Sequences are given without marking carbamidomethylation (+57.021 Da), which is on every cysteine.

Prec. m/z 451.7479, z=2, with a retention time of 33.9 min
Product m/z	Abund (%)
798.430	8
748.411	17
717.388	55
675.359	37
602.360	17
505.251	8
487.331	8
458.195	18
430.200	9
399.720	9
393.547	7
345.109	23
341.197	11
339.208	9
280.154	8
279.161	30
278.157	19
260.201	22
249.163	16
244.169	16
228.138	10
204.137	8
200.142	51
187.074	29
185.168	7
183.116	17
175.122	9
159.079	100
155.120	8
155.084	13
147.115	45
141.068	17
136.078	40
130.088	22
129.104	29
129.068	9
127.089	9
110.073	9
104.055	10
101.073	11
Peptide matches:
1. NIGITCPK [firm, 99%]
Modifications: only the fixed ones; Chemical formula: C38H67N11O12S; Calculated monoisotopic mass: 901.4691 Da; Precursor mass error: +13.4 ppm; Matched intensity: 27%; Bond coverage: 4 of 7; From protein: Phosphotransacetylase (BTBSAS_100103, A0A291BVQ7); Residues: 149-156; Residues whose order the peaks leave open: N1-I2, G3-I4, T5-C6
Assigned peaks: a2 at 200.142 | y1 at 147.115 | y6 at 675.359 | y1-H2O at 129.104 | y1-NH3 at 130.088 | y2 at 244.169 | b2 at 228.138 | y4 at 505.251

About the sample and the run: Sample details: material: bacterial cells; medium: meat simulation medium; time: exponential growth phase. Proteolysis: trypsin. Precursors were fragmented using HCD; instrument: Q Exactive HF-X.